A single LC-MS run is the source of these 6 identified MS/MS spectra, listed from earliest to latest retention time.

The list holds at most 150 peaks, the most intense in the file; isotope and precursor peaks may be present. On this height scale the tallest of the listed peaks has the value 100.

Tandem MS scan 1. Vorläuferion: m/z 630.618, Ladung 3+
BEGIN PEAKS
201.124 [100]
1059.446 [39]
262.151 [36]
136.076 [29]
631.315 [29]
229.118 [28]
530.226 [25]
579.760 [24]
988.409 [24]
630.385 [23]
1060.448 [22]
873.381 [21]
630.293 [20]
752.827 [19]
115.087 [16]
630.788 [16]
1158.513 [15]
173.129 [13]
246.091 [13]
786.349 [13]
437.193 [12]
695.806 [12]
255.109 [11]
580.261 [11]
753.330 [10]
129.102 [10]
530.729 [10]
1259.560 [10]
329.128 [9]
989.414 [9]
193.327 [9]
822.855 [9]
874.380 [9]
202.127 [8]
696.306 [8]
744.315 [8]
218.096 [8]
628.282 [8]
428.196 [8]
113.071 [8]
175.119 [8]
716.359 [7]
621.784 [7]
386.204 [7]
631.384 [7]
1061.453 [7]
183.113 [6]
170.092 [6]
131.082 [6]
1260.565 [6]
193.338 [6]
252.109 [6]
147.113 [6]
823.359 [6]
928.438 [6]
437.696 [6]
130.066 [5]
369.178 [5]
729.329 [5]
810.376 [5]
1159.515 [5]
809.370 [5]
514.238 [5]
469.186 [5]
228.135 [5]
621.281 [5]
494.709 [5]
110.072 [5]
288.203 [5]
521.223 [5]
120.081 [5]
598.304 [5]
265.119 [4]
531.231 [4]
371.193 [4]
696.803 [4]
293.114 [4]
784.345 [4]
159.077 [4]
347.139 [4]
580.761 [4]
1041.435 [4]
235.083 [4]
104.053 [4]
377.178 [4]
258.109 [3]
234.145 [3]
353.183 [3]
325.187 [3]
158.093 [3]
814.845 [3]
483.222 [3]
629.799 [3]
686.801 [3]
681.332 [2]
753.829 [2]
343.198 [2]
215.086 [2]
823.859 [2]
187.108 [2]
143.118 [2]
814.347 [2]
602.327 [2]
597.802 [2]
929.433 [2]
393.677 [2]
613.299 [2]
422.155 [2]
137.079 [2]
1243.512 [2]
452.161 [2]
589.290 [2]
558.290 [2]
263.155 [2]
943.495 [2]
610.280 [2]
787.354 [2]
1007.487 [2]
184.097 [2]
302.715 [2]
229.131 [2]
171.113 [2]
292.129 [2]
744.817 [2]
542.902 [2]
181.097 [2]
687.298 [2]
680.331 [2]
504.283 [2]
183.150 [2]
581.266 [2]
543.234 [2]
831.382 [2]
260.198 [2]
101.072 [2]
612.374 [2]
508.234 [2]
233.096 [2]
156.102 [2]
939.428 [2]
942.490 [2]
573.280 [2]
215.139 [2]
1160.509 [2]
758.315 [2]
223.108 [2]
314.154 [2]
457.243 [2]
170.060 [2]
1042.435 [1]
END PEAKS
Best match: DLR[+0.9840]NMTVADSGTNHDSR - 99%
PTMs: citrullination on R3 | Explained intensity: 64% | Bond coverage: 15 of 16 | Neutral mass: 1888.832 Da | Order not shown by the fragments: D1-L2
Labelled peaks:
175.119	y(1)
262.151	y(2)
377.178	y(3)
514.238	y(4)
628.282	y(5)
729.329	y(6)
786.349	y(7)
393.677	y(7)²⁺
873.381	y(8)
437.193	y(8)²⁺
988.409	y(9)
494.709	y(9)²⁺
1059.446	y(10)
530.226	y(10)²⁺
1158.513	y(11)
579.760	y(11)²⁺
1259.560	y(12)
695.806	y(13)²⁺
752.827	y(14)²⁺
229.118	b(2)
386.204	b(3)
158.093	y(1)-NH3
1041.435	y(10)-H2O
521.223	y(10)-H2O²⁺
621.281	y(12)-H2O²⁺
686.801	y(13)-H2O²⁺
744.315	y(14)-NH3²⁺
822.855	y(15)-NH3²⁺
369.178	b(3)-NH3
483.222	b(4)-NH3
201.124	a(2)
131.082	int GT-CO
143.118	int VA-CO
159.077	int GT
171.113	int VA
215.086	int MT-H2O
218.096	int NM-CO
233.096	int MT
246.091	int NM
252.109	int NH
329.128	int NMT-H2O
347.139	int NMT
104.053	imm M
110.072	imm H
202.127	a(2) isotope
263.155	y(2) isotope
437.696	y(8)²⁺ isotope
530.729	y(10)²⁺ isotope
531.231	y(10)²⁺ 2nd isotope
580.261	y(11)²⁺ isotope
580.761	y(11)²⁺ 2nd isotope
581.266	y(11)²⁺ 3rd isotope
621.784	y(12)-H2O²⁺ isotope
687.298	y(13)-H2O²⁺ isotope
696.306	y(13)²⁺ isotope
696.803	y(13)²⁺ 2nd isotope
744.817	y(14)-NH3²⁺ isotope
753.330	y(14)²⁺ isotope
753.829	y(14)²⁺ 2nd isotope
787.354	y(7) isotope
823.359	y(15)-NH3²⁺ isotope
823.859	y(15)-NH3²⁺ 2nd isotope
874.380	y(8) isotope
989.414	y(9) isotope
1042.435	y(10)-H2O isotope
1060.448	y(10) isotope
1061.453	y(10) 2nd isotope
1159.515	y(11) isotope
1160.509	y(11) 2nd isotope
1260.565	y(12) isotope

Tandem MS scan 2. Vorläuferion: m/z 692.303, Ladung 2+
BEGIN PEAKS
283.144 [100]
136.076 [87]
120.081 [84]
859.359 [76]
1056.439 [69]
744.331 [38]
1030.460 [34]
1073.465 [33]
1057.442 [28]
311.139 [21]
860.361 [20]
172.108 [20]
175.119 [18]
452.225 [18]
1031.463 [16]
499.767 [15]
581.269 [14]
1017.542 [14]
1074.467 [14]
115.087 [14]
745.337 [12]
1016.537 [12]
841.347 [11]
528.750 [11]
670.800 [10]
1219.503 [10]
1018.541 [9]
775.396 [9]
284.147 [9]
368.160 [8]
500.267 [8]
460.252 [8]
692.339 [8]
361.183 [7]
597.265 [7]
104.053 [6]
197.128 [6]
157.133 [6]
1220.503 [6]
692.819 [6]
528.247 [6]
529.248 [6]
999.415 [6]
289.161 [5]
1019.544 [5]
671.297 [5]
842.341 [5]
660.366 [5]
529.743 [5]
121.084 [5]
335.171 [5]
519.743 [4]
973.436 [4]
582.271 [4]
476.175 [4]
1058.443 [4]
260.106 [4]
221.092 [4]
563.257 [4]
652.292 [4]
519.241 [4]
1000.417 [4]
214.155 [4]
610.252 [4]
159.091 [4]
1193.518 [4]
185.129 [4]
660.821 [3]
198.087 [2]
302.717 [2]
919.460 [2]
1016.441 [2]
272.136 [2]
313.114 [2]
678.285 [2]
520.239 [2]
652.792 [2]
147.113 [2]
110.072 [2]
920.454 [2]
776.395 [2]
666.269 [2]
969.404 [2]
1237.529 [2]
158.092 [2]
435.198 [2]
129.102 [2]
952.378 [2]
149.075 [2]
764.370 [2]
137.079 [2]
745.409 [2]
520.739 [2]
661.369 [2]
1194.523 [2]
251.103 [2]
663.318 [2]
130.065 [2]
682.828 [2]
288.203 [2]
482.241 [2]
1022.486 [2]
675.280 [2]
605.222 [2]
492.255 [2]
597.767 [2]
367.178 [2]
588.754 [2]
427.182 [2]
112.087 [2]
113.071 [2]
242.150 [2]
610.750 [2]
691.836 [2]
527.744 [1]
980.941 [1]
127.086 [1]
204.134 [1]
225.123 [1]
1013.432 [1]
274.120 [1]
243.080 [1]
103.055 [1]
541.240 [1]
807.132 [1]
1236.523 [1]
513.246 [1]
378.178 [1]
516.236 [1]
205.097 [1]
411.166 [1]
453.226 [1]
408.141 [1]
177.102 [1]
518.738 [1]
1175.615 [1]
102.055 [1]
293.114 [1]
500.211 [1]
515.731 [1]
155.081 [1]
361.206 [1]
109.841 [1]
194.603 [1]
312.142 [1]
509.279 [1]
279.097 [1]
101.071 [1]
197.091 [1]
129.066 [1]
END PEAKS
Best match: FYGR[+0.9840]DYEYNR - 90%
PTMs: citrullination on R4 | Explained intensity: 64% | Bond coverage: 9 of 9 | Neutral mass: 1382.591 Da | Order not shown by the fragments: none
Labelled peaks:
175.119	y(1)
289.161	y(2)
452.225	y(3)
581.269	y(4)
744.331	y(5)
859.359	y(6)
1016.441	y(7)
1073.465	y(8)
1236.523	y(9)
311.139	b(2)
368.160	b(3)
158.092	y(1)-NH3
272.136	y(2)-NH3
435.198	y(3)-NH3
563.257	y(4)-H2O
841.347	y(6)-H2O
999.415	y(7)-NH3
500.211	y(7)-NH3²⁺
1056.439	y(8)-NH3
1219.503	y(9)-NH3
610.252	y(9)-NH3²⁺
283.144	a(2)
221.092	int YG
251.103	int DY-CO
279.097	int DY
293.114	int YE
378.178	int YGR[+0.9840]
408.141	int DYE
102.055	imm E
112.087	imm R-NH3
120.081	imm F
136.076	imm Y
121.084	imm F isotope
137.079	imm Y isotope
284.147	a(2) isotope
312.142	b(2) isotope
453.226	y(3) isotope
582.271	y(4) isotope
610.750	y(9)-NH3²⁺ isotope
745.337	y(5) isotope
860.361	y(6) isotope
1000.417	y(7)-NH3 isotope
1057.442	y(8)-NH3 isotope
1058.443	y(8)-NH3 2nd isotope
1074.467	y(8) isotope
1220.503	y(9)-NH3 isotope

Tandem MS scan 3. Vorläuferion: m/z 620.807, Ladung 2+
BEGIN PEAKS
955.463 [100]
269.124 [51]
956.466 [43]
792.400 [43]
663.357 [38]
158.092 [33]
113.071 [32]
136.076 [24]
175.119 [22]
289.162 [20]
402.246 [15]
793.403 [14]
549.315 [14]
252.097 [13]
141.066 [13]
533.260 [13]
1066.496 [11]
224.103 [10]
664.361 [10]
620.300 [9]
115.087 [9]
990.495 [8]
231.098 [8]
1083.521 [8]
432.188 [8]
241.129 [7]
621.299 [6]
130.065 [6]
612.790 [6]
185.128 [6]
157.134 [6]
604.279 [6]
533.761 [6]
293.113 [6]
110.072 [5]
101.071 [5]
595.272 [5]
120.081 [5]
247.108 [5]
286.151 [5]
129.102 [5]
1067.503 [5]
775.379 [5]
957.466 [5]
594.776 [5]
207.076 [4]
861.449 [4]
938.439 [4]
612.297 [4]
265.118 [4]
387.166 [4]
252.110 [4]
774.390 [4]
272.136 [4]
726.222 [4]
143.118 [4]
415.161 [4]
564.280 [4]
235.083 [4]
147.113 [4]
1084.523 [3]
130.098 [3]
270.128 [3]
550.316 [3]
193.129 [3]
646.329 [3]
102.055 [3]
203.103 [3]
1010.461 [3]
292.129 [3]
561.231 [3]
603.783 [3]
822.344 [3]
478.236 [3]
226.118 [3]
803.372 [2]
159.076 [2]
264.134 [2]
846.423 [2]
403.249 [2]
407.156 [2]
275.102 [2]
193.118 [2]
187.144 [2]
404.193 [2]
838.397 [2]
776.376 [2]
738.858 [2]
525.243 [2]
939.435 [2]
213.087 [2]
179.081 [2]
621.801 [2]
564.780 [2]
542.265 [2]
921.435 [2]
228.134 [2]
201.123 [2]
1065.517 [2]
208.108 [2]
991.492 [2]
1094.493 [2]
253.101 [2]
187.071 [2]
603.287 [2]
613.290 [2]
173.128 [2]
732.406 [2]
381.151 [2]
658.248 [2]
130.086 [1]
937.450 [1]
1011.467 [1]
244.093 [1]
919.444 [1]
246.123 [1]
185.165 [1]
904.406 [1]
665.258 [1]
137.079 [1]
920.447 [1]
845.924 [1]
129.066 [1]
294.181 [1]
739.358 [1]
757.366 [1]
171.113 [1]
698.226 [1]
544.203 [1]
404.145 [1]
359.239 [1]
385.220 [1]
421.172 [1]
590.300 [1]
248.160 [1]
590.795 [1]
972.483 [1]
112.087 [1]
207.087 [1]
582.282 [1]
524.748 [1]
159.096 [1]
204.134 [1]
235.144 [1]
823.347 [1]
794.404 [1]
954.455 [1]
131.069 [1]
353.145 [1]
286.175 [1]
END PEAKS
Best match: R[+0.9840]QYENFINR - 99%
PTMs: citrullination on R1 | Explained intensity: 66% | Bond coverage: 8 of 8 | Neutral mass: 1239.599 Da | Order not shown by the fragments: none
Labelled peaks:
175.119	y(1)
289.162	y(2)
402.246	y(3)
549.315	y(4)
663.357	y(5)
792.400	y(6)
955.463	y(7)
478.236	y(7)²⁺
1083.521	y(8)
542.265	y(8)²⁺
286.151	b(2)
1066.496	b(8)
158.092	y(1)-NH3
272.136	y(2)-NH3
385.220	y(3)-NH3
646.329	y(5)-NH3
774.390	y(6)-H2O
775.379	y(6)-NH3
937.450	y(7)-H2O
938.439	y(7)-NH3
1065.517	y(8)-H2O
533.260	y(8)-H2O²⁺
269.124	b(2)-NH3
432.188	b(3)-NH3
561.231	b(4)-NH3
822.344	b(6)-NH3
524.748	b(8)-H2O²⁺
525.243	b(8)-NH3²⁺
130.098	a(1)
612.297	parent-NH3²⁺
228.134	int IN
244.093	int EN
264.134	int QY-CO
265.118	int YE-CO
275.102	int YE-H2O
292.129	int QY
293.113	int YE
407.156	int YEN
421.172	int QYE
101.071	imm Q
102.055	imm E
112.087	imm R-NH3
120.081	imm F
136.076	imm Y
137.079	imm Y isotope
159.096	y(1)-NH3 isotope
270.128	b(2)-NH3 isotope
403.249	y(3) isotope
533.761	y(8)-H2O²⁺ isotope
550.316	y(4) isotope
664.361	y(5) isotope
776.376	y(6)-NH3 isotope
793.403	y(6) isotope
794.404	y(6) 2nd isotope
823.347	b(6)-NH3 isotope
939.435	y(7)-NH3 isotope
956.466	y(7) isotope
957.466	y(7) 2nd isotope
1067.503	b(8) isotope
1084.523	y(8) isotope

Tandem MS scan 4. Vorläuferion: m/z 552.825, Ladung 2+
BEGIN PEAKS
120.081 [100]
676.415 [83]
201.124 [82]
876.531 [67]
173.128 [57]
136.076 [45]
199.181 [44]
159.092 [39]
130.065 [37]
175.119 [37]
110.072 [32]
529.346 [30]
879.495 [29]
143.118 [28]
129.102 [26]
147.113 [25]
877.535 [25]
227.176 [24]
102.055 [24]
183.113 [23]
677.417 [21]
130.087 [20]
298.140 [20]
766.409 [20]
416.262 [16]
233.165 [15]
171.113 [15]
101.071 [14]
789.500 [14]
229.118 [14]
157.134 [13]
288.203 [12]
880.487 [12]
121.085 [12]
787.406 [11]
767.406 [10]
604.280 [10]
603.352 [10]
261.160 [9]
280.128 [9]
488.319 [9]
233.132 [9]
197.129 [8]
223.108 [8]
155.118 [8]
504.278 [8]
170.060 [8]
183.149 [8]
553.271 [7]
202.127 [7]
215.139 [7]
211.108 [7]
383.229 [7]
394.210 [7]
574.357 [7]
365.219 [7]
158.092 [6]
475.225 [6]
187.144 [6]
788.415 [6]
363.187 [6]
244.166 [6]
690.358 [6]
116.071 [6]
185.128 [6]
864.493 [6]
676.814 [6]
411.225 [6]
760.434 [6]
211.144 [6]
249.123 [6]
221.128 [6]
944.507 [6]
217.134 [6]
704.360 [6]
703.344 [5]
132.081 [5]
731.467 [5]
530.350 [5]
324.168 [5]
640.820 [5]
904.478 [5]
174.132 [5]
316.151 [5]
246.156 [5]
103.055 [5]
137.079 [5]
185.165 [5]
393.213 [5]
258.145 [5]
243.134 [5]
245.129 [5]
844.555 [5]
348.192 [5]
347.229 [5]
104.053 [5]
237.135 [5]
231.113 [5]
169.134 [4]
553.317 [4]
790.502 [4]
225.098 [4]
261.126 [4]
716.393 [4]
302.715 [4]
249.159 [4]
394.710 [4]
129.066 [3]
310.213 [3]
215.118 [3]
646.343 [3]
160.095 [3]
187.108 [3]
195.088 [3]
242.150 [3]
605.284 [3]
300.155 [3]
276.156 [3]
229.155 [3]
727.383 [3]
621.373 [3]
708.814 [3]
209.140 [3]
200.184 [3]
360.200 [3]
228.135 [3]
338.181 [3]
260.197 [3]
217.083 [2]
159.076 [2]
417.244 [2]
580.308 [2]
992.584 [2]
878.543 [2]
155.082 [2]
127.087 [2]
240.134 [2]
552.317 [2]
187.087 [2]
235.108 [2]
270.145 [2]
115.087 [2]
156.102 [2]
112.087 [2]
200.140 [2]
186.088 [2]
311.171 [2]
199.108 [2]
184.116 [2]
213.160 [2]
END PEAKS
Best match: EVSIFLQLR - 99%
PTMs: none | Explained intensity: 38% | Bond coverage: 7 of 8 | Neutral mass: 1103.635 Da | Order not shown by the fragments: E1-V2
Labelled peaks:
175.119	y(1)
288.203	y(2)
416.262	y(3)
529.346	y(4)
676.415	y(5)
789.500	y(6)
876.531	y(7)
229.118	b(2)
316.151	b(3)
158.092	y(1)-NH3
211.108	b(2)-H2O
298.140	b(3)-H2O
411.225	b(4)-H2O
102.055	a(1)
201.124	a(2)
348.192	int SIF
101.071	imm Q
112.087	imm R-NH3
120.081	imm F
121.085	imm F isotope
202.127	a(2) isotope
530.350	y(4) isotope
677.417	y(5) isotope
790.502	y(6) isotope
877.535	y(7) isotope
878.543	y(7) 2nd isotope

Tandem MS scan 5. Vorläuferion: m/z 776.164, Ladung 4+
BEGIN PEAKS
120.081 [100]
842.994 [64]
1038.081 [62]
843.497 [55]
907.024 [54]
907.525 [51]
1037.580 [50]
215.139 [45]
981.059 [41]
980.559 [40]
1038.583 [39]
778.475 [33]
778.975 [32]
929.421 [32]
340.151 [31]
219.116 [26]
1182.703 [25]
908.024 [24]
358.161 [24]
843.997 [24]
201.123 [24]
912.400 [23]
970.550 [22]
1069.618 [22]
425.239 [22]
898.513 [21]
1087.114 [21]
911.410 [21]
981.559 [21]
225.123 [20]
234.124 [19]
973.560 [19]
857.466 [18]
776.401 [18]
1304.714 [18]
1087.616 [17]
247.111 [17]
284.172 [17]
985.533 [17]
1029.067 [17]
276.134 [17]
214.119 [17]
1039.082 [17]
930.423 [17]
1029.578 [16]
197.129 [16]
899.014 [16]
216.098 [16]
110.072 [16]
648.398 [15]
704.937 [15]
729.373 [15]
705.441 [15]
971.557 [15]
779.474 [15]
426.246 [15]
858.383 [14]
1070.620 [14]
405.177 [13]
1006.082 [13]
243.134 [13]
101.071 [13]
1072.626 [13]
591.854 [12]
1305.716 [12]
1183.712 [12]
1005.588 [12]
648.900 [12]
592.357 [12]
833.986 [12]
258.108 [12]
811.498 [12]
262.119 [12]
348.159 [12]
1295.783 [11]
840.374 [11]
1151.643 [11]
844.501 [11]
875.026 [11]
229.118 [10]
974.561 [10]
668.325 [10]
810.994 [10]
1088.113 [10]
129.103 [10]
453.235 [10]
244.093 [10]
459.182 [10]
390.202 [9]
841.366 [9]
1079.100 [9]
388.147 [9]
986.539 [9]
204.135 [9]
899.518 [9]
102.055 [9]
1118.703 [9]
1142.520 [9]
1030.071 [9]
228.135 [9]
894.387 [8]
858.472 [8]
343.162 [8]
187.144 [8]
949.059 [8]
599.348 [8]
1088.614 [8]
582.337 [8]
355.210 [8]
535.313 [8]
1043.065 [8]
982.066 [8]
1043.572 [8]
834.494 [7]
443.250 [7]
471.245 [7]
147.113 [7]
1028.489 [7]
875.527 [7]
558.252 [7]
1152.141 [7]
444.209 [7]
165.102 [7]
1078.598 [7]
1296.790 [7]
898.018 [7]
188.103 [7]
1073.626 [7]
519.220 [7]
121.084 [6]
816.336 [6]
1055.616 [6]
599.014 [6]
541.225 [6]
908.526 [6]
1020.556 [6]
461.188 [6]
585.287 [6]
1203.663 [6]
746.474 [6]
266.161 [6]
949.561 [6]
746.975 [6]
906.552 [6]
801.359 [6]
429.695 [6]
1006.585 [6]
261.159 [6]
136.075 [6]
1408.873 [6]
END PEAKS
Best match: ELDINTDGAVNFQEFLILVIKM[+15.9949]GVAAHK - 99%
PTMs: oxidation on M22 | Explained intensity: 81% | Bond coverage: 23 of 27 | Neutral mass: 3100.627 Da | Order not shown by the fragments: E1-L2, T6-D7, G23-A25
Labelled peaks:
147.113	y(1)
284.172	y(2)
355.210	y(3)
582.337	y(6)
729.373	y(7)
857.466	y(8)
970.550	y(9)
1069.618	y(10)
535.313	y(10)²⁺
1182.703	y(11)
591.854	y(11)²⁺
1295.783	y(12)
648.398	y(12)²⁺
1408.873	y(13)
704.937	y(13)²⁺
778.475	y(14)²⁺
842.994	y(15)²⁺
907.024	y(16)²⁺
980.559	y(17)²⁺
1037.580	y(18)²⁺
1087.114	y(19)²⁺
243.134	b(2)
358.161	b(3)
471.245	b(4)
585.287	b(5)
801.359	b(7)
858.383	b(8)
929.421	b(9)
1028.489	b(10)
129.103	y(1)-H2O
266.161	y(2)-H2O
906.552	y(9)-CH4SO
1118.703	y(11)-CH4SO
746.474	y(14)-CH4SO²⁺
810.994	y(15)-CH4SO²⁺
833.986	y(15)-H2O²⁺
875.026	y(16)-CH4SO²⁺
898.018	y(16)-H2O²⁺
898.513	y(16)-NH3²⁺
1029.067	y(18)-NH3²⁺
1078.598	y(19)-NH3²⁺
225.123	b(2)-H2O
340.151	b(3)-H2O
453.235	b(4)-H2O
668.325	b(6)-H2O
840.374	b(8)-H2O
911.410	b(9)-H2O
912.400	b(9)-NH3
102.055	a(1)
215.139	a(2)
443.250	a(4)
188.103	int NT-CO
201.123	int LD-CO
214.119	int VN
216.098	int NT
228.135	int IN
229.118	int LD
234.124	int NF-CO
244.093	int DGA
258.108	int QE
261.159	int FL
262.119	int NF
276.134	int FQ
343.162	int DIN
388.147	int NTDG
390.202	int EFL
405.177	int FQE
444.209	int DINT
519.220	int NFQE
101.071	imm Q
110.072	imm H
120.081	imm F
121.084	imm F isotope
592.357	y(11)²⁺ isotope
648.900	y(12)²⁺ isotope
705.441	y(13)²⁺ isotope
746.975	y(14)-CH4SO²⁺ isotope
778.975	y(14)²⁺ isotope
779.474	y(14)²⁺ 2nd isotope
811.498	y(15)-CH4SO²⁺ isotope
834.494	y(15)-H2O²⁺ isotope
843.497	y(15)²⁺ isotope
843.997	y(15)²⁺ 2nd isotope
844.501	y(15)²⁺ 3rd isotope
858.472	y(8) isotope
875.527	y(16)-CH4SO²⁺ isotope
899.014	y(16)-NH3²⁺ isotope
899.518	y(16)-NH3²⁺ 2nd isotope
907.525	y(16)²⁺ isotope
908.024	y(16)²⁺ 2nd isotope
908.526	y(16)²⁺ 3rd isotope
930.423	b(9) isotope
971.557	y(9) isotope
981.059	y(17)²⁺ isotope
981.559	y(17)²⁺ 2nd isotope
982.066	y(17)²⁺ 3rd isotope
1029.578	y(18)-NH3²⁺ isotope
1030.071	y(18)-NH3²⁺ 2nd isotope
1038.081	y(18)²⁺ isotope
1038.583	y(18)²⁺ 2nd isotope
1039.082	y(18)²⁺ 3rd isotope
1070.620	y(10) isotope
1079.100	y(19)-NH3²⁺ isotope
1087.616	y(19)²⁺ isotope
1088.113	y(19)²⁺ 2nd isotope
1088.614	y(19)²⁺ 3rd isotope
1183.712	y(11) isotope
1296.790	y(12) isotope

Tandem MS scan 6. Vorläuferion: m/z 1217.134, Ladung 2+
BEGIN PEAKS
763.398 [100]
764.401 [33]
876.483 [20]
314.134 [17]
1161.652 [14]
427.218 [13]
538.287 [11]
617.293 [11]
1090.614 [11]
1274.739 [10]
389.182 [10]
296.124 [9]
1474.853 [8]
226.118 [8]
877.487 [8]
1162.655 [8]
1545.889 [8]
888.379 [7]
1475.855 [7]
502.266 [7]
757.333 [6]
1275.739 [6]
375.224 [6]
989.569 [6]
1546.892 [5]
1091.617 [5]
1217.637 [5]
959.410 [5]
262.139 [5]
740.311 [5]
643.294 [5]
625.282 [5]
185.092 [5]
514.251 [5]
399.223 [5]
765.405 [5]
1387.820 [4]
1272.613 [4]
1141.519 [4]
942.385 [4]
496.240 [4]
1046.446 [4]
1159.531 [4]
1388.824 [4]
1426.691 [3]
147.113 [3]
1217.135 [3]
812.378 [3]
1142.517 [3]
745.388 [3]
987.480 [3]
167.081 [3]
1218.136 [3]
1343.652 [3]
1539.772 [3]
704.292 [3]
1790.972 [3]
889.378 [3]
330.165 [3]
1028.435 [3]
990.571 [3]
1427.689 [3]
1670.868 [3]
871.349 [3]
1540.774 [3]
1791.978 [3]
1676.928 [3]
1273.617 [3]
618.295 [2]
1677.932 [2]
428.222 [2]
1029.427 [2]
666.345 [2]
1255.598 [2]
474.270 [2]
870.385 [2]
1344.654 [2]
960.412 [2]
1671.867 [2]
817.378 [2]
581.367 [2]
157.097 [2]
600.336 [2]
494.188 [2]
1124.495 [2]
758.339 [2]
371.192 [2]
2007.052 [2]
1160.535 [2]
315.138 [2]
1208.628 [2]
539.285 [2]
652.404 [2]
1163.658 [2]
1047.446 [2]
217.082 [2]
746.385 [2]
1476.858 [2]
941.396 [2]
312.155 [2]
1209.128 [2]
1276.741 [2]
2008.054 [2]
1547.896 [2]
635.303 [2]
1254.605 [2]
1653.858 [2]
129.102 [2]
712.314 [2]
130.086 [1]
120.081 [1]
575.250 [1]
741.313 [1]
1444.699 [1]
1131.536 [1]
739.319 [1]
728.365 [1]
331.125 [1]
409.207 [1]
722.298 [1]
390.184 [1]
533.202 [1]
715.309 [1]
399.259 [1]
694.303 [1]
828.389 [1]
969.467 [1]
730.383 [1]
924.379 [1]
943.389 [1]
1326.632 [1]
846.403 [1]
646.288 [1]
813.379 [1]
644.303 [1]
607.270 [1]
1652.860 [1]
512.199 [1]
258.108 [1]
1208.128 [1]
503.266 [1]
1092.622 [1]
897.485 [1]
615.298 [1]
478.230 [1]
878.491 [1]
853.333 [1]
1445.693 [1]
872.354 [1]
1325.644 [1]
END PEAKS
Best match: PSELSENMASLLATIIPQYLDK - 99%
PTMs: none | Explained intensity: 91% | Bond coverage: 20 of 21 | Neutral mass: 2432.253 Da | Order not shown by the fragments: P1-S2
Labelled peaks:
147.113	y(1)
262.139	y(2)
375.224	y(3)
538.287	y(4)
666.345	y(5)
763.398	y(6)
876.483	y(7)
989.569	y(8)
1090.614	y(9)
1161.652	y(10)
1274.739	y(11)
1387.820	y(12)
1474.853	y(13)
1545.889	y(14)
1676.928	y(15)
1790.972	y(16)
2007.052	y(18)
185.092	b(2)
314.134	b(3)
427.218	b(4)
514.251	b(5)
643.294	b(6)
757.333	b(7)
888.379	b(8)
959.410	b(9)
1046.446	b(10)
1159.531	b(11)
1272.613	b(12)
1343.652	b(13)
1444.699	b(14)
1670.868	b(16)
129.102	y(1)-H2O
130.086	y(1)-NH3
745.388	y(6)-H2O
167.081	b(2)-H2O
296.124	b(3)-H2O
409.207	b(4)-H2O
496.240	b(5)-H2O
625.282	b(6)-H2O
739.319	b(7)-H2O
740.311	b(7)-NH3
871.349	b(8)-NH3
941.396	b(9)-H2O
942.385	b(9)-NH3
1028.435	b(10)-H2O
1141.519	b(11)-H2O
1254.605	b(12)-H2O
1255.598	b(12)-NH3
1325.644	b(13)-H2O
1326.632	b(13)-NH3
1426.691	b(14)-H2O
1539.772	b(15)-H2O
1652.860	b(16)-H2O
157.097	a(2)
399.223	a(4)
615.298	a(6)
1131.536	a(11)
1208.128	parent-H2O²⁺
1217.135	parent²⁺
217.082	int SE
226.118	int PQ
312.155	int SEL-H2O
330.165	int SEL
331.125	int SEN
389.182	int PQY
399.259	int LLAT
502.266	int IPQY
617.293	int PQYLD
315.138	b(3) isotope
390.184	int PQY isotope
428.222	b(4) isotope
503.266	int IPQY isotope
618.295	int PQYLD isotope
644.303	b(6) isotope
741.313	b(7)-NH3 isotope
746.385	y(6)-H2O isotope
758.339	b(7) isotope
764.401	y(6) isotope
765.405	y(6) 2nd isotope
872.354	b(8)-NH3 isotope
877.487	y(7) isotope
878.491	y(7) 2nd isotope
889.378	b(8) isotope
943.389	b(9)-NH3 isotope
960.412	b(9) isotope
990.571	y(8) isotope
1047.446	b(10) isotope
1091.617	y(9) isotope
1092.622	y(9) 2nd isotope
1142.517	b(11)-H2O isotope
1160.535	b(11) isotope
1162.655	y(10) isotope
1163.658	y(10) 2nd isotope
1208.628	parent-H2O²⁺ isotope
1209.128	parent-H2O²⁺ 2nd isotope
1217.637	parent²⁺ isotope
1218.136	parent²⁺ 2nd isotope
1273.617	b(12) isotope
1275.739	y(11) isotope
1276.741	y(11) 2nd isotope
1344.654	b(13) isotope
1388.824	y(12) isotope
1427.689	b(14)-H2O isotope
1445.693	b(14) isotope
1475.855	y(13) isotope
1476.858	y(13) 2nd isotope
1540.774	b(15)-H2O isotope
1546.892	y(14) isotope
1547.896	y(14) 2nd isotope
1653.858	b(16)-H2O isotope
1671.867	b(16) isotope
1677.932	y(15) isotope
1791.978	y(16) isotope
2008.054	y(18) isotope

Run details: Organism(s): Homo sapiens. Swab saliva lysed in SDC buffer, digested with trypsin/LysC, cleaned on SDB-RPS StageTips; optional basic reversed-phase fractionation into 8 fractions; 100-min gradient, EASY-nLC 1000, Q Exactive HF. Digestion protease: trypsin. Acquired with HCD fragmentation.